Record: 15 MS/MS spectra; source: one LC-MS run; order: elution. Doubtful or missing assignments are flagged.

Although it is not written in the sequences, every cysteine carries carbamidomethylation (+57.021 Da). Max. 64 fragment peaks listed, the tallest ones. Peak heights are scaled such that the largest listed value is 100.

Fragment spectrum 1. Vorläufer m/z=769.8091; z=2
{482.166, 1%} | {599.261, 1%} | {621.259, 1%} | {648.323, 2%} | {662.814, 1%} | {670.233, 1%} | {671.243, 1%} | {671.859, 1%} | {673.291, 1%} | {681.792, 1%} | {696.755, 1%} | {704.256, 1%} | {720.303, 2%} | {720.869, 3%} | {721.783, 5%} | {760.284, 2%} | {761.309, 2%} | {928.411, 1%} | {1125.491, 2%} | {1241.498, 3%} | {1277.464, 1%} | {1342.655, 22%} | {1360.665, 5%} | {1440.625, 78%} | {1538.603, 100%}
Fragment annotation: 648.323 (y5), 928.411 (y7 +S[Phospho]I), 670.233 (y10++ +S[Phospho]DE), 482.166 (b4), 1277.464 (b10), 696.755 (b11++ +D), 1241.498 (y10-H3PO4), 621.259 (y10-H3PO4++), 1538.603 (precursor)
Best candidate: AKS[Phospho]DES[Phospho]IKEEDK, 0.90
Explained intensity: 46% | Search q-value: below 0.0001

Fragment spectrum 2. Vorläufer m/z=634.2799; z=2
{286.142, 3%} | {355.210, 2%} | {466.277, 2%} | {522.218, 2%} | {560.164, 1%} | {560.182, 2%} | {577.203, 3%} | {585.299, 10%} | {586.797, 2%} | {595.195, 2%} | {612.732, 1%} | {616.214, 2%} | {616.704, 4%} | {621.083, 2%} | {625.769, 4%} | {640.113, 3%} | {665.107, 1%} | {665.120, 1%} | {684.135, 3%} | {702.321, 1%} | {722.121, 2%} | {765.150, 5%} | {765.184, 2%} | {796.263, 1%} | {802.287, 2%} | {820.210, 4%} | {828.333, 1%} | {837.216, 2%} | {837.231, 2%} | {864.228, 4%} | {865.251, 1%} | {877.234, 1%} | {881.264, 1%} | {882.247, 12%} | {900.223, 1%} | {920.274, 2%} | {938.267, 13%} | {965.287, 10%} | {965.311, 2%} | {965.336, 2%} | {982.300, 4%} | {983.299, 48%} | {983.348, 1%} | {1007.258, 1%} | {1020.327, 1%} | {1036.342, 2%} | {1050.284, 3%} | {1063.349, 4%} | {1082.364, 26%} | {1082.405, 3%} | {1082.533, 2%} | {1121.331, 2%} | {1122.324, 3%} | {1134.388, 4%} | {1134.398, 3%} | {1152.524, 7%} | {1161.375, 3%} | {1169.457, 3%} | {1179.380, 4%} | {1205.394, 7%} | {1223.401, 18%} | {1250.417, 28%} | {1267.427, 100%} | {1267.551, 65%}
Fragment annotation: 466.277 (y4), 1152.524 (y9), 802.287 (b6), 585.299 (precursor-H3PO4++), 625.769 (precursor-NH3++), 1267.551 (precursor)
Best candidate: DTRDY[Phospho]APPPR, 0.60; alternatively other, 0.40

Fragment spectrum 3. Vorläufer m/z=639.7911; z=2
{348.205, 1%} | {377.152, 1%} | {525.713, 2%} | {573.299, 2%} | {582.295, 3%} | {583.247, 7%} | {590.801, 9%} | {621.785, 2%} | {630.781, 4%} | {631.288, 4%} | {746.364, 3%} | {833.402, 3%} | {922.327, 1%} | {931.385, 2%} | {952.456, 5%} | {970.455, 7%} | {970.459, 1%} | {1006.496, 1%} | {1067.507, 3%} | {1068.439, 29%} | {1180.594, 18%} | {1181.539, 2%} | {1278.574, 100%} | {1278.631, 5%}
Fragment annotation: 931.385 (y8), 1068.439 (y9 +H), 583.247 (y10++ +P), 348.205 (b3 +LPH), 573.299 (y5-NH3), 746.364 (y7-H3PO4), 833.402 (y8-H3PO4), 970.459 (y9-H3PO4), 525.713 (y9-H2O++), 1067.507 (y10-H3PO4), 590.801 (precursor-H3PO4++), 630.781 (precursor-H2O++), 631.288 (precursor-NH3++), 1278.574 (precursor)
Best candidate: LPHSS[Phospho]SSENIK, 0.25; alternatively LPHSSSS[Phospho]ENIK, 0.25; alternatively LPHSSS[Phospho]SENIK, 0.20; alternatively LPHS[Phospho]SSSENIK, 0.20

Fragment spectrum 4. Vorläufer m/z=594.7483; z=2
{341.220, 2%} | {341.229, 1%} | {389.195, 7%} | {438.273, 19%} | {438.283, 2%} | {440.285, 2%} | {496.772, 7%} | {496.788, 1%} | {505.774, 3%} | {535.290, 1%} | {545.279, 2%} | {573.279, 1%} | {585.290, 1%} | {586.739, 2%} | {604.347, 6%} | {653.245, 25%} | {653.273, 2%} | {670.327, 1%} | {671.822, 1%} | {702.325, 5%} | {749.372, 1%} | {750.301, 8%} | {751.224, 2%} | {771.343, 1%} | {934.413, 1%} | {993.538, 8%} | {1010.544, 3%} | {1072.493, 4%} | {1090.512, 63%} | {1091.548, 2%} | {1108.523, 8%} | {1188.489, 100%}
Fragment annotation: 341.220 (y3 +PPK), 438.273 (y4 +P), 702.325 (y6 +PS[Phospho]), 751.224 (b5), 604.347 (y6-H3PO4), 771.343 (y7-H3PO4), 934.413 (y8-H3PO4), 389.195 (b3-H3PO4), 653.245 (b5-H3PO4), 750.301 (b6-H3PO4), 1188.489 (precursor)
Best candidate: RYS[Phospho]PS[Phospho]PPPK, 0.99
Explained intensity: 60%

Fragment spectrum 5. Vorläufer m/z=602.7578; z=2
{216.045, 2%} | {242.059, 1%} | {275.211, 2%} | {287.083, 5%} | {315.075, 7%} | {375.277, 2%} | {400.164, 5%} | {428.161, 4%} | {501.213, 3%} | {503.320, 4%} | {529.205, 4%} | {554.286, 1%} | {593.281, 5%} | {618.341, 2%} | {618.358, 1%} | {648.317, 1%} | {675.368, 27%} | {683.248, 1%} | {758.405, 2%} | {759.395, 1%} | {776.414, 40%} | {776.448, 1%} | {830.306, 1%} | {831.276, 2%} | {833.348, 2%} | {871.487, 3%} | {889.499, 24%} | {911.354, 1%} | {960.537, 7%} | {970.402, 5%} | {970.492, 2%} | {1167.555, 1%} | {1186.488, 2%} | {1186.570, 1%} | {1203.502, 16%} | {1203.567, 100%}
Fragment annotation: 833.348 (y6), 970.402 (y7 +H), 831.276 (b6)
Best candidate: SFHTY[Phospho]DVQK, 0.80; alternatively SFHT[Phospho]YDVQK, 0.05

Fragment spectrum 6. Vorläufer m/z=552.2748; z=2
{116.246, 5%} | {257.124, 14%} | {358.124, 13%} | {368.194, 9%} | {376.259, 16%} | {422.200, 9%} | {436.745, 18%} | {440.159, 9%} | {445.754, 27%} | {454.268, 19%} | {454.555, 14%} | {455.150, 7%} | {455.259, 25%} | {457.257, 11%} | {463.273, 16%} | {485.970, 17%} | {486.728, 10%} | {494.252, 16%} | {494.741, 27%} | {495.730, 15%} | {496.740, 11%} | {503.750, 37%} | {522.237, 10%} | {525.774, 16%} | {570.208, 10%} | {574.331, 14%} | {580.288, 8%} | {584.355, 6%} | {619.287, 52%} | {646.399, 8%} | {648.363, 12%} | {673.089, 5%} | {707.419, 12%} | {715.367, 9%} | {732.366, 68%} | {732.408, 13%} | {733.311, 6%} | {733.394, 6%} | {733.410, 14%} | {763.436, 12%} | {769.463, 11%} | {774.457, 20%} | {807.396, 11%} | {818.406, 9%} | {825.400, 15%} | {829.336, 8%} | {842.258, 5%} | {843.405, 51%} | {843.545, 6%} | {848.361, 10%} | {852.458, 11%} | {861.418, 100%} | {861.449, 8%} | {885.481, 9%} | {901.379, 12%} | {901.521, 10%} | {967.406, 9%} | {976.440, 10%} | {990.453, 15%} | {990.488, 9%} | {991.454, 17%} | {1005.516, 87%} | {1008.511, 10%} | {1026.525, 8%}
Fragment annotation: 376.259 (y3 +TKK), 619.287 (y4 +Y[Phospho]), 732.366 (y5 +L), 861.418 (y6 +E), 990.453 (y7 +E), 495.730 (y7++), 829.336 (b6), 843.405 (y6-H2O), 422.200 (y6-H2O++), 486.728 (y7-H2O++), 991.454 (y7 13C)
Best candidate: LEELY[Phospho]TKK, 0.99
Explained intensity: 33% | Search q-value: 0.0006

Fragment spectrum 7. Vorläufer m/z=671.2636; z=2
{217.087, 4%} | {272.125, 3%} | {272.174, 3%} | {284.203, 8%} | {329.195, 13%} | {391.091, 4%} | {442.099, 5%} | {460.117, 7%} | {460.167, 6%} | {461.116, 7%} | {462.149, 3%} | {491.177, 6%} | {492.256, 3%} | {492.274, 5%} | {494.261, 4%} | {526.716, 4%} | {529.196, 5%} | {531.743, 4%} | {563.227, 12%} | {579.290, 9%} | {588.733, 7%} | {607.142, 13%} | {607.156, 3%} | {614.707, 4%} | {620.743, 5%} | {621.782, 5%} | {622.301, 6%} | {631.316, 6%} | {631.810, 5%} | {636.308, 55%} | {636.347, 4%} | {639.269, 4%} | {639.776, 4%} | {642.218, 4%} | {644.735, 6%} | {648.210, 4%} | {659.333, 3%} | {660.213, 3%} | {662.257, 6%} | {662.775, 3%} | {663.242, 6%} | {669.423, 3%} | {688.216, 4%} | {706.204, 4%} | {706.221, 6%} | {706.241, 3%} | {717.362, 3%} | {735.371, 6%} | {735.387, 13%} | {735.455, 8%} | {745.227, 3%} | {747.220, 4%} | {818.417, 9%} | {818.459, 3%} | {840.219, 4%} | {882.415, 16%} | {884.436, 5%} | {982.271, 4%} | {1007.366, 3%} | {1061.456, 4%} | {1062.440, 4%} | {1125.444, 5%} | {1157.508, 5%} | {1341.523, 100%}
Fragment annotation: 272.174 (y2 +PR), 329.195 (y3 +G), 492.256 (y4 +Y), 579.290 (y5 +S), 636.308 (y6 +G), 735.371 (y7 +V), 882.415 (y8 +M[Oxidation]), 1125.444 (y9 +Y[Phospho]), 563.227 (y9++), 620.743 (y10++ +D), 460.117 (b3 +TDY[Phospho]), 607.142 (b4 +M[Oxidation]), 706.221 (b5 +V), 717.362 (y7-H2O), 818.417 (y8-CH4SO), 442.099 (b3-H2O), 642.218 (b5-CH4SO), 688.216 (b5-H2O), 745.227 (b6-H2O), 639.269 (precursor-CH4SO++), 662.257 (precursor-H2O++), 1341.523 (precursor), 639.776 (precursor-CH4SO++ 13C)
Best candidate: TDY[Phospho]M[Oxidation]VGSYGPR, 0.99
Explained intensity: 60% | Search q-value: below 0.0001

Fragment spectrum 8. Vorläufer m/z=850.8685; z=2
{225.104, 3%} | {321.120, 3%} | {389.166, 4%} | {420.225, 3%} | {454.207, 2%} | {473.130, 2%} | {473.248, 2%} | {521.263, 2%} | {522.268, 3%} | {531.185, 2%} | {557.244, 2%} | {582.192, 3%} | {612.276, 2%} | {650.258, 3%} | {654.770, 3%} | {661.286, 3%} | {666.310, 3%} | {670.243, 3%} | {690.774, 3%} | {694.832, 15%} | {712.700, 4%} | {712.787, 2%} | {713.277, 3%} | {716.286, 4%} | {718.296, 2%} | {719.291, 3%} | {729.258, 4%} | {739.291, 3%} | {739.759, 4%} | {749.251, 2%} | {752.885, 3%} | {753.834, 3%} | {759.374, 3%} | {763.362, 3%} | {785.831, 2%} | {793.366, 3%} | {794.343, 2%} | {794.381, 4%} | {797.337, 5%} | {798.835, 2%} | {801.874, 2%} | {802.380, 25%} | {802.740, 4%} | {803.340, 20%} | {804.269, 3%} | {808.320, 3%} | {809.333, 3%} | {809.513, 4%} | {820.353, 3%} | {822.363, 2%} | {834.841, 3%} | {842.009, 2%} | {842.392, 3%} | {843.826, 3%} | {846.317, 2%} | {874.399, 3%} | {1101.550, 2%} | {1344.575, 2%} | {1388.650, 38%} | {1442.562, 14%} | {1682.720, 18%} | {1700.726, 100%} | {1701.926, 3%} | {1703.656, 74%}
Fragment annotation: 420.225 (y4), 521.263 (y5 +T), 759.374 (y7 +TH), 874.399 (y8 +D), 1344.575 (y11 +Y[Phospho]NL), 582.192 (b4-H2O), 809.333 (b6-H2O), 801.874 (precursor-H3PO4++), 1700.726 (precursor)
Best candidate: ELNY[Phospho]NLDTHTSTGR, 0.90
Explained intensity: 26% | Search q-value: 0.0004

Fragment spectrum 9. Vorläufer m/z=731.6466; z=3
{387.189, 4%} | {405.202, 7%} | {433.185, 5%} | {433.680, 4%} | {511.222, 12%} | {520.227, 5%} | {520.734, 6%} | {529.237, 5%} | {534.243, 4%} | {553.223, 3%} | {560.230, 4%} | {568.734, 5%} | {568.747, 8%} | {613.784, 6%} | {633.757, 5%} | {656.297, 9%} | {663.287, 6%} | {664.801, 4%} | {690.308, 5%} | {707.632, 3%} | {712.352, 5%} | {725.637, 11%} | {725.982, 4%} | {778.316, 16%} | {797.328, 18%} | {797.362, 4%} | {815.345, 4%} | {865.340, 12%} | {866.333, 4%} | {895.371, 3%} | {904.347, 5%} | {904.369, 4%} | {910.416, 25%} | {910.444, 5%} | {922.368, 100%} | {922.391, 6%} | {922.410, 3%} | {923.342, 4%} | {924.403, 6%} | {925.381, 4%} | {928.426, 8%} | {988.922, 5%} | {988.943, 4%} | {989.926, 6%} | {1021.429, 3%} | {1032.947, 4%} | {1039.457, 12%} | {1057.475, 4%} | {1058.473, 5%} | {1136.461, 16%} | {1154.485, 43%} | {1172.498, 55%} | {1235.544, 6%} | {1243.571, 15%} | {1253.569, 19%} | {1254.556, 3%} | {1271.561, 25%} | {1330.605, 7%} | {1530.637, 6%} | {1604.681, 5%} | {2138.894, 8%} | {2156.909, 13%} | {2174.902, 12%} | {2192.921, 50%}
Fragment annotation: 405.202 (y3 +EEK), 534.243 (y4 +E), 663.287 (y5 +E), 778.316 (y6 +D), 865.340 (y7 +S), 922.368 (y8 +G), 1021.429 (y9 +V), 511.222 (y9++), 1136.461 (y10 +D), 568.734 (y10++), 1604.681 (y14), 924.403 (y16++ +DK), 988.922 (y17++ +E), 815.345 (b7), 928.426 (b8 +I), 1057.475 (b9 +E), 529.237 (b9++), 1172.498 (b10 +D), 1271.561 (b11 +V), 664.801 (b12++ +G), 1530.637 (b14 +SD), 387.189 (y3-H2O), 904.347 (y8-H2O), 560.230 (y10-NH3++), 797.328 (b7-H2O), 910.416 (b8-H2O), 1039.457 (b9-H2O), 520.227 (b9-H2O++), 520.734 (b9-NH3++), 1154.485 (b10-H2O), 1253.569 (b11-H2O), 1254.556 (b11-NH3), 1243.571 (a11), 725.637 (precursor-H2O+++), 725.982 (precursor-NH3+++), 2192.921 (precursor), 1058.473 (b9 13C)
Best candidate: ESEDKPEIEDVGSDEEEEK, 0.99
Explained intensity: 78% | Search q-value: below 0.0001

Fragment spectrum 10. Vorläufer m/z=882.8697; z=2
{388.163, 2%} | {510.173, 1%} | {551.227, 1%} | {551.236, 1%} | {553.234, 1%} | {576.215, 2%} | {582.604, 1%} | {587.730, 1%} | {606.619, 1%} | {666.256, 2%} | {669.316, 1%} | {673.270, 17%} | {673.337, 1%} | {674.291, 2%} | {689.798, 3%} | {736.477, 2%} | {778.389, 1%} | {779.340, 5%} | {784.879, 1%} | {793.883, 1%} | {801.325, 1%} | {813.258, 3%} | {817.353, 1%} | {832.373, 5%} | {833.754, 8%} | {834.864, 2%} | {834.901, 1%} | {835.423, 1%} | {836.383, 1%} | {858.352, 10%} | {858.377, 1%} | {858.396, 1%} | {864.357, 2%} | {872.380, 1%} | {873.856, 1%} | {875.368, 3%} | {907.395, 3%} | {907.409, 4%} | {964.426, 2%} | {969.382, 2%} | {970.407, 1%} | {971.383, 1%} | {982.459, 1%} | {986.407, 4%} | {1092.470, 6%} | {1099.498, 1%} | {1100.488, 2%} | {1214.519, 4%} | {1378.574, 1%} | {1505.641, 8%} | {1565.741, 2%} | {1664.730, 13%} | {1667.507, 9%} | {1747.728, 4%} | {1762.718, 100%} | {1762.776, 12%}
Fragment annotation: 576.215 (y4), 673.270 (y5 +P), 801.325 (y6 +Q), 858.352 (y7 +G), 986.407 (y8 +Q), 1099.498 (y9 +L), 1214.519 (y10 +D), 1505.641 (y12 +QY), 817.353 (y13++ +Q), 388.163 (b3 +MQQ), 551.227 (b4 +Y), 666.256 (b5 +D), 779.340 (b6 +L), 907.395 (b7 +Q), 964.426 (b8 +G), 1092.470 (b9 +Q), 969.382 (y8-NH3), 873.856 (precursor-H2O++)
Best candidate: MQQYDLQGQPY[Phospho]GTR, 0.98
Explained intensity: 27% | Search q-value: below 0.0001

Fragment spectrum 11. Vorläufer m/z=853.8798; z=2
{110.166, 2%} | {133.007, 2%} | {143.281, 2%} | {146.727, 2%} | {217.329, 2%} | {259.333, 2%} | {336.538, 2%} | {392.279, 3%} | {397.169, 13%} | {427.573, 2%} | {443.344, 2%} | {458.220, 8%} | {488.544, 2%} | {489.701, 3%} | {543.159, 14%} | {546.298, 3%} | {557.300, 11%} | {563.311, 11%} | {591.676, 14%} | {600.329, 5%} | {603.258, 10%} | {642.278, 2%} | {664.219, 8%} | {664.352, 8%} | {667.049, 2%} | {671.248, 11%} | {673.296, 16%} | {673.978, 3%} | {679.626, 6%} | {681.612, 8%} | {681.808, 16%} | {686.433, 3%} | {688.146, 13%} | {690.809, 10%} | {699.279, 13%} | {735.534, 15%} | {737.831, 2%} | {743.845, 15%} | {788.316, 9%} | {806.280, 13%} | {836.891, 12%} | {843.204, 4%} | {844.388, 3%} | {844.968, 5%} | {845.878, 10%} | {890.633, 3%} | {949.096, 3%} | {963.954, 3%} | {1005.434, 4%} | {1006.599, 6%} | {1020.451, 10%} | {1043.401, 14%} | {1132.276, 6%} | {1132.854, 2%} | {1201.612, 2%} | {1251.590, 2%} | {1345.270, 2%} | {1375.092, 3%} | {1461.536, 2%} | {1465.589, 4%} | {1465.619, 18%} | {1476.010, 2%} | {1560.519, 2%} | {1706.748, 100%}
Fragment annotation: 563.311 (y5), 664.352 (y6 +T), 1465.619 (y12), 458.220 (b4), 1043.401 (b8), 1706.748 (precursor)
Best candidate: LQDTY[Phospho]NLDTDTISK, 0.90
Explained intensity: 31% | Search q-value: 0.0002

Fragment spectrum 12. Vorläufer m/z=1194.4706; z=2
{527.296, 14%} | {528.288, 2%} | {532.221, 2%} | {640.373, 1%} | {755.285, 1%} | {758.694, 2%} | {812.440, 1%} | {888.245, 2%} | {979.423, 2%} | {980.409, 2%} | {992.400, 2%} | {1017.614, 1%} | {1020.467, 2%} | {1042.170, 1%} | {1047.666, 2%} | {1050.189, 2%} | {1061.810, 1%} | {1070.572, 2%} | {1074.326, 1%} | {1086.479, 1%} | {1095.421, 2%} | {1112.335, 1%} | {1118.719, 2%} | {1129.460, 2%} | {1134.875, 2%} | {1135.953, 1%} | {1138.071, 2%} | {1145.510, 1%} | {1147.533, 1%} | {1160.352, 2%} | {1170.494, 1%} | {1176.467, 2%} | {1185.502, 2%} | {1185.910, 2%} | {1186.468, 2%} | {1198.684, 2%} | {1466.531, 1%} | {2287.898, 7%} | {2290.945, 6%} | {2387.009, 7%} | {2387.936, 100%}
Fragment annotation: 527.296 (y5), 640.373 (y6 +I), 812.440 (y8 +DG), 979.423 (y9 +S[Phospho]), 532.221 (b5), 2387.936 (precursor)
Best candidate: SNCLGTDEDSQDSS[Phospho]DGIPSAPR, 0.50; alternatively SNCLGTDEDSQDS[Phospho]SDGIPSAPR, 0.05; alternatively other, 0.45

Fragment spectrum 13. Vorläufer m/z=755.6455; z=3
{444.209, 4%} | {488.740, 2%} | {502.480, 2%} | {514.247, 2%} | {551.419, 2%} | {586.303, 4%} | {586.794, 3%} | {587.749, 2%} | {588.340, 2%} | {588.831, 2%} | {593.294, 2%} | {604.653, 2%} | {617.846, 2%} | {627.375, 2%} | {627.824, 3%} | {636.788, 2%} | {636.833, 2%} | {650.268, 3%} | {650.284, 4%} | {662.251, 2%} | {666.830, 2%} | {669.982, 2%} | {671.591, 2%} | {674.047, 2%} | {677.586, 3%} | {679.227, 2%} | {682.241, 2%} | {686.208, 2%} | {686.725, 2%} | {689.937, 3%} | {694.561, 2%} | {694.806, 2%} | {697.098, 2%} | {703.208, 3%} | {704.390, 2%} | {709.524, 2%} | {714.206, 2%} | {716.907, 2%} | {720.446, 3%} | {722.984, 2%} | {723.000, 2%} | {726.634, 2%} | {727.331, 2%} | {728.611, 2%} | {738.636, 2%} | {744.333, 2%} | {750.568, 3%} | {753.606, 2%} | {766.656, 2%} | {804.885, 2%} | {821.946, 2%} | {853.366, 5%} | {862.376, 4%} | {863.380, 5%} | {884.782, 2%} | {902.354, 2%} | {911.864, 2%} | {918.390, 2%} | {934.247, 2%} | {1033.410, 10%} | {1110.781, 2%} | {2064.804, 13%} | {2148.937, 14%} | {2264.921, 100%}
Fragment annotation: 586.303 (y11++), 727.331 (y13++ +TT[Phospho]), 2064.804 (y20), 726.634 (y21+++ +L), 444.209 (b5), 627.824 (y12-H3PO4++), 862.376 (y17-H3PO4++), 902.354 (y17-H2O++), 722.984 (precursor-H3PO4+++), 2264.921 (precursor)
Best candidate: SLGGES[Phospho]SGGTT[Phospho]PVGSFHTEAAR, 0.25; alternatively SLGGESS[Phospho]GGTT[Phospho]PVGSFHTEAAR, 0.15; alternatively other, 0.60

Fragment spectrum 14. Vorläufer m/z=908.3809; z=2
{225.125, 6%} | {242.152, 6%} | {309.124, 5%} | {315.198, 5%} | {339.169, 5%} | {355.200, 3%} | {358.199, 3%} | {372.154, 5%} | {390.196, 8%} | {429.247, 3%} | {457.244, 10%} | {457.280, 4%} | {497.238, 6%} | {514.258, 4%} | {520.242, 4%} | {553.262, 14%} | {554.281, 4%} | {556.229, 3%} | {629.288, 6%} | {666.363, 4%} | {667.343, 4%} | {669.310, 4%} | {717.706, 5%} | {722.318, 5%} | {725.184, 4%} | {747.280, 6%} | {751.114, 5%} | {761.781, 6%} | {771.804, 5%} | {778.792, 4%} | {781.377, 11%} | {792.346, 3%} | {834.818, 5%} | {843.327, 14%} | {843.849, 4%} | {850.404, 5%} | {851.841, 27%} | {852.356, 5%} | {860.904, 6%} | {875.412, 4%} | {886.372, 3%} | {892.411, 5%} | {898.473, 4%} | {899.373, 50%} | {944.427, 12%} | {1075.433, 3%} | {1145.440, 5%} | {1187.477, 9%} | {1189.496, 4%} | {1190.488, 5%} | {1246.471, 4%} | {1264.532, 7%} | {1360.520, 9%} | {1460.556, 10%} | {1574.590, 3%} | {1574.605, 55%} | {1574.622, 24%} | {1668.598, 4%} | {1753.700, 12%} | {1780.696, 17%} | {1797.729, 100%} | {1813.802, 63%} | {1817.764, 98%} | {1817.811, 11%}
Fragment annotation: 390.196 (y4), 553.262 (y5 +Y), 781.377 (y7 +DL), 944.427 (y8 +Y), 1187.477 (y9 +Y[Phospho]), 1460.556 (y12 +TGD), 1574.605 (y13 +N), 851.841 (y14++ +Q), 242.152 (b2 +IQ), 457.244 (b4 +NT), 514.258 (b5 +G), 629.288 (b6 +D), 778.792 (y13-H2O++), 843.327 (y14-NH3++), 225.125 (b2-NH3), 339.169 (b3-NH3), 497.238 (b5-NH3), 1246.471 (b10-NH3), 429.247 (a4), 899.373 (precursor-H2O++)
Best candidate: IQNTGDY[Phospho]YDLYGGEK, 0.80; alternatively IQNTGDYY[Phospho]DLYGGEK, 0.20

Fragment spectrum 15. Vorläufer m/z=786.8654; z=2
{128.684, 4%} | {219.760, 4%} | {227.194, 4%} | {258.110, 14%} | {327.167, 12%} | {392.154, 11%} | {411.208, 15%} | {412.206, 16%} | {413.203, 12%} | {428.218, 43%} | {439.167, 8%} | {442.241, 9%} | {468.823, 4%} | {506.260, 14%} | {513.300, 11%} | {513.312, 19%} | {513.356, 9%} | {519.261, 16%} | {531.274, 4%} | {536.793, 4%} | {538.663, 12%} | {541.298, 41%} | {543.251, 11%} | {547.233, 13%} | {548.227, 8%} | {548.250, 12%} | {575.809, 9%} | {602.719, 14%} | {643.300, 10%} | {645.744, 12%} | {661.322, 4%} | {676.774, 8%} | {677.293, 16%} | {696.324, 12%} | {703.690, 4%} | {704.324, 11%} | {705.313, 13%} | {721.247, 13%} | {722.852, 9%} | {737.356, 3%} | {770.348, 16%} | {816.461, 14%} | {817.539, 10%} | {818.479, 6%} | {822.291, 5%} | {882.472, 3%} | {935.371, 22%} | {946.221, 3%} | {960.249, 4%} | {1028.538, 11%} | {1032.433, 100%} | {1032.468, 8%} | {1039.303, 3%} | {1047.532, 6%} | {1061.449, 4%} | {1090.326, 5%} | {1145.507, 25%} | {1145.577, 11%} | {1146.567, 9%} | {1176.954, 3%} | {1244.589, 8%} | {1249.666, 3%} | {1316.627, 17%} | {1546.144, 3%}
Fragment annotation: 721.247 (y5), 822.291 (y6 +T), 935.371 (y7 +L), 1032.433 (y8 +P), 1145.507 (y9 +I), 1244.589 (y10 +V), 258.110 (b2 +EQ), 428.218 (b4 +AV), 541.298 (b5 +I), 643.300 (int PLTDSE)
Best candidate: EQAVIPLTDSEY[Phospho]K, 0.99
Explained intensity: 37%

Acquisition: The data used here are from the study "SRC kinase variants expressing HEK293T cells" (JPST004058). Organism(s): Homo sapiens. The sample: strain: HEK293T; material: cell lysate; extract: TiO2 phosphopeptide enrichment. Proteolysis was carried out with trypsin.